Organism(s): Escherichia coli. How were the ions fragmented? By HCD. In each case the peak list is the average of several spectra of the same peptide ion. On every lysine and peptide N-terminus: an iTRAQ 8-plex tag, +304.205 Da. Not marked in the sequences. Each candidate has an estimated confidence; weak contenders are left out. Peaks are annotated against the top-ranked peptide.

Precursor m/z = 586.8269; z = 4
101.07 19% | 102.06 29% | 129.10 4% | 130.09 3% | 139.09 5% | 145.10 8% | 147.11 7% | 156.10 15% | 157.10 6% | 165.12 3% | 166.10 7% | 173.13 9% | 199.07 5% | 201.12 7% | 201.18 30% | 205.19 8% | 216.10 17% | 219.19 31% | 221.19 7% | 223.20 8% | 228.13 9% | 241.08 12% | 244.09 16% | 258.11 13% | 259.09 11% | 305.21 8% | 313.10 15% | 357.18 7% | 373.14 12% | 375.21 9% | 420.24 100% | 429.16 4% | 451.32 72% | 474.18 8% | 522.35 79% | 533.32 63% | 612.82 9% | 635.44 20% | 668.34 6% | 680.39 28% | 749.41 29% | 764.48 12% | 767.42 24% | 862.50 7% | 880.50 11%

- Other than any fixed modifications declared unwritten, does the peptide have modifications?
  No, nothing to report.

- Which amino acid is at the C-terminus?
  Lysine (K)

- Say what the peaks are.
  451.32 y1 +K
522.35 y2 +A
635.44 y3 +L
764.48 y4 +E
420.24 b1 +D
533.32 b2 +I
680.39 b3 +F
767.42 b4 +S
880.50 b5 +L
749.41 b4-H2O
862.50 b5-H2O
173.13 SL-CO internal
201.12 SL internal
216.10 TN internal
228.13 VQ internal
241.08 EE-H2O internal
244.09 NE internal
258.11 QE internal
259.09 EE internal
357.18 EVQ internal
373.14 NEE internal
474.18 TNEE internal
101.07 immonium Q
102.06 immonium E
305.21 whole tag

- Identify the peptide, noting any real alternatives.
  DIFSLTNEEVQELAK (99%)

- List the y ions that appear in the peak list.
  y1, y2, y3 and y4.

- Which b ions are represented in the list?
  b1, b2, b3, b4 and b5.

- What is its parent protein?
  Phosphoenolpyruvate synthase (ppsA, P23538), residues 290 to 304.